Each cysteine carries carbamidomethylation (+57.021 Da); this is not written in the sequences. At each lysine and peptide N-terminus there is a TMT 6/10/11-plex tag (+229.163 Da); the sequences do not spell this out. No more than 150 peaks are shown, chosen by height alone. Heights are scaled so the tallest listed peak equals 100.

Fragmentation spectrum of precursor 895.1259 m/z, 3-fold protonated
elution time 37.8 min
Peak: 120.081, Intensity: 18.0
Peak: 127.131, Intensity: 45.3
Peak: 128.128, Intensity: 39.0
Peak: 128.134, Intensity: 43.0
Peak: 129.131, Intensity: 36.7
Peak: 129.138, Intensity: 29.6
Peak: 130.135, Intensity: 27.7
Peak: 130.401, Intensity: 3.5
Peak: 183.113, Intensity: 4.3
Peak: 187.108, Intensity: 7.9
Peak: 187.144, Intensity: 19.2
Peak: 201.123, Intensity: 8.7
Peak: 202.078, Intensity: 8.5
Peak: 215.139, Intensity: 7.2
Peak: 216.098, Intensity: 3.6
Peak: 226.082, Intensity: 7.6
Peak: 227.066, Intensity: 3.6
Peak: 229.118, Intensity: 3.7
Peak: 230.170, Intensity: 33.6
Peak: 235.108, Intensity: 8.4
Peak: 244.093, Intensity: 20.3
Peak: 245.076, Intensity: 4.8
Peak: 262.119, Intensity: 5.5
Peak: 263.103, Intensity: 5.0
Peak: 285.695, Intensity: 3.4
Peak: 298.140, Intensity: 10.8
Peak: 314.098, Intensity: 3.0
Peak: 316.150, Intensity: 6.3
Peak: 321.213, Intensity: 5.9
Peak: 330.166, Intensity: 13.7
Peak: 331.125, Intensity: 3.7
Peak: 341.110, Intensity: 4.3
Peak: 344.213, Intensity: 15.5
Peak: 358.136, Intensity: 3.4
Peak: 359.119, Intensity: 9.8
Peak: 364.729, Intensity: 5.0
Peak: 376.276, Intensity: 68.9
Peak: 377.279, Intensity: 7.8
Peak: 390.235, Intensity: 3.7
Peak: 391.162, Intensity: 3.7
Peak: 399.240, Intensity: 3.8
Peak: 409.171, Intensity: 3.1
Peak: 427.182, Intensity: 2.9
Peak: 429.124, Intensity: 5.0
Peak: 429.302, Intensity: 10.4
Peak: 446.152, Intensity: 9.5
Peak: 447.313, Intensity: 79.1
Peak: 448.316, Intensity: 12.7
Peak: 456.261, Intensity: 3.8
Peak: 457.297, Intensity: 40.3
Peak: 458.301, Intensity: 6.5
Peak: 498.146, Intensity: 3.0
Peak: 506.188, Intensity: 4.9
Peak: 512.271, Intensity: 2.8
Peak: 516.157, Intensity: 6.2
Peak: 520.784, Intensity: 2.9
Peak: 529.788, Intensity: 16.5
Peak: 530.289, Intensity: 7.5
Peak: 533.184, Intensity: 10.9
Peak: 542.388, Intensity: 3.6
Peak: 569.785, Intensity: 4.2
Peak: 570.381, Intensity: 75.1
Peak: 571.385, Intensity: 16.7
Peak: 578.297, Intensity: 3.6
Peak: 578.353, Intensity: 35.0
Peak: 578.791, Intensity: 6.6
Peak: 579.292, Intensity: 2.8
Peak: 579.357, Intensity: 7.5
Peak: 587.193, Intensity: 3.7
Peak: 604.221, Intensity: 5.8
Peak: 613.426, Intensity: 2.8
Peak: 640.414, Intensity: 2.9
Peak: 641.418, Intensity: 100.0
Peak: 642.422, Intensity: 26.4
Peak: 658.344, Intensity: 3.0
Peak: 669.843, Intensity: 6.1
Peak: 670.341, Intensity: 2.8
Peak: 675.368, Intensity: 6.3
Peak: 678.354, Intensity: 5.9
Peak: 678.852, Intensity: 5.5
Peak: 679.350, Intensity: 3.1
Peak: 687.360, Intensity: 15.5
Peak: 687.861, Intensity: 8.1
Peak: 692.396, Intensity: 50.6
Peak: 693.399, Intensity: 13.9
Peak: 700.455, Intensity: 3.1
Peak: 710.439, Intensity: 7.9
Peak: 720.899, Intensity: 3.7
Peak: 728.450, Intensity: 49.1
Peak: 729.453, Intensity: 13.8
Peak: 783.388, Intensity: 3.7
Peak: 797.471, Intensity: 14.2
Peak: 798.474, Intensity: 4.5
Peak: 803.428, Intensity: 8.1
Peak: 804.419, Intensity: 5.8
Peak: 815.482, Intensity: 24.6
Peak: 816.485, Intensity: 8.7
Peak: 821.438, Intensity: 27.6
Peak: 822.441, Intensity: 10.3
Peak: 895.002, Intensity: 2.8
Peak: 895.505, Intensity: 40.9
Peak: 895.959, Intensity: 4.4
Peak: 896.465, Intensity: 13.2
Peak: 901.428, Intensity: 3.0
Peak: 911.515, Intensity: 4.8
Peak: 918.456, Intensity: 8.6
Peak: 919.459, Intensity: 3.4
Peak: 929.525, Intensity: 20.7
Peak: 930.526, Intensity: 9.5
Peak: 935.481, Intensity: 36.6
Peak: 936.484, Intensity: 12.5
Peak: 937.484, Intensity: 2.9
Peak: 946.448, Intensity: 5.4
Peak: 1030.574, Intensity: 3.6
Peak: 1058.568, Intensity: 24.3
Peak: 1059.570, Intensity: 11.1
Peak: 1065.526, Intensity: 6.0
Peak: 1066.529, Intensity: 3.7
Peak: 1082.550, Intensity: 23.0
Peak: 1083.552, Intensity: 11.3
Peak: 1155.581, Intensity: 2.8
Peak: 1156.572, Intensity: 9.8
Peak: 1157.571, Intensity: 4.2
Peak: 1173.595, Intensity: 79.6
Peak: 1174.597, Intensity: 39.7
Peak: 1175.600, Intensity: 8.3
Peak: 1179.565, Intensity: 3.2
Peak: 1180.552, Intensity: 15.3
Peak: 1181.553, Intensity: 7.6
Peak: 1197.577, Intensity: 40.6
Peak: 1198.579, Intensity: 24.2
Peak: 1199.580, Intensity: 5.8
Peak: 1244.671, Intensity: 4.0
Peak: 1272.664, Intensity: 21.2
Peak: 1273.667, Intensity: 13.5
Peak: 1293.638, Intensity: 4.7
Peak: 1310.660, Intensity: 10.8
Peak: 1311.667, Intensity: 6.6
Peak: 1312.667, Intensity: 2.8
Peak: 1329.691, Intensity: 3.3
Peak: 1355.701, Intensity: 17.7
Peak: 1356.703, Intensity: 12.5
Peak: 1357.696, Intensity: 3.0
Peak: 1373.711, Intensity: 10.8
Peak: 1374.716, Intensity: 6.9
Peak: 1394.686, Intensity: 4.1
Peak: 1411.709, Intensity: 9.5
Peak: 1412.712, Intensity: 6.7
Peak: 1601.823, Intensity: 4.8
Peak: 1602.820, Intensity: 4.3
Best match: NILASSNEDVTIDFNENMAK (prob. 0.99)
Chemical formula: C109[13C]8H189N27[15N]2O40S
Bonds covered: 19 of 19
Protein: Beta sliding clamp (AOB46_01340, A0A0N1KTB4)
Order taken from the database: none
Annotated peaks: y1 at 376.276, y2 at 447.313, y3 at 578.353, y4 at 692.396, y5 at 821.438, y6 at 935.481, y7 at 1082.550, y8 at 1197.577, y9 at 1310.660, y10 at 1411.709, b1 at 344.213, b2 at 457.297, b3 at 570.381, b4 at 641.418, b5 at 728.450, b6 at 815.482, b7 at 929.525, b8 at 1058.568, b9 at 1173.595, b10 at 1272.664, b11 at 1373.711, b13 at 1601.823, y4-NH3 at 675.368, y5-H2O at 803.428, y5-NH3 at 804.419, y6-NH3 at 918.456, y7-NH3 at 1065.526, y8-H2O at 1179.565, y8-NH3 at 1180.552, y9-NH3 at 1293.638, y10-NH3 at 1394.686, b5-H2O at 710.439, b6-H2O at 797.471, b7-H2O at 911.515, b9-H2O at 1155.581, b9-NH3 at 1156.572, b11-H2O at 1355.701, a2 at 429.302, a3 at 542.388, a4 at 613.426, a5 at 700.455, a8 at 1030.574, a10 at 1244.671, int VT-H2O at 183.113, int TI-CO at 187.144, int VT at 201.123, int TI at 215.139, int NE-CO at 216.098, int NE-H2O at 226.082, int ED-H2O at 227.066, int ID at 229.118, int DF-CO at 235.108, int NE at 244.093, int ED at 245.076, int FN at 262.119, int DF at 263.103, int DVT-H2O at 298.140, int DVT at 316.150, int TID at 330.166, int SNE at 331.125, int NED-H2O at 341.110, int NEN at 358.136, int NED at 359.119, int FNE at 391.162, int SNED at 446.152, int DFNE at 506.188, immonium F at 120.081, whole tag at 230.170, reporter at 127.131, reporter at 128.128, reporter at 128.134, reporter at 129.131, reporter at 129.138, reporter at 130.135, y1 iso1 at 377.279, y2 iso1 at 448.316, b2 iso1 at 458.301, b3 iso1 at 571.385, y3 iso1 at 579.357, b4 iso1 at 642.422, y4 iso1 at 693.399, b5 iso1 at 729.453, b6-H2O iso1 at 798.474, b6 iso1 at 816.485, y5 iso1 at 822.441, y6-NH3 iso1 at 919.459, b7 iso1 at 930.526, y6 iso1 at 936.484, y6 iso2 at 937.484, b8 iso1 at 1059.570, y7-NH3 iso1 at 1066.529, y7 iso1 at 1083.552, b9-NH3 iso1 at 1157.571, b9 iso1 at 1174.597, b9 iso2 at 1175.600, y8-NH3 iso1 at 1181.553, y8 iso1 at 1198.579, y8 iso2 at 1199.580, b10 iso1 at 1273.667, y9 iso1 at 1311.667, y9 iso2 at 1312.667, b11-H2O iso1 at 1356.703, b11-H2O iso2 at 1357.696, b11 iso1 at 1374.716, y10 iso1 at 1412.712, b13 iso1 at 1602.820

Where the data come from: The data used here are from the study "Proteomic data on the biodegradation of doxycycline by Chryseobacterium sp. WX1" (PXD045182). The sample was sourced from Chryseobacterium sp. P567. The sample was digested using trypsin. Peptides were fragmented with HCD and the spectra were recorded on Orbitrap Exploris 480.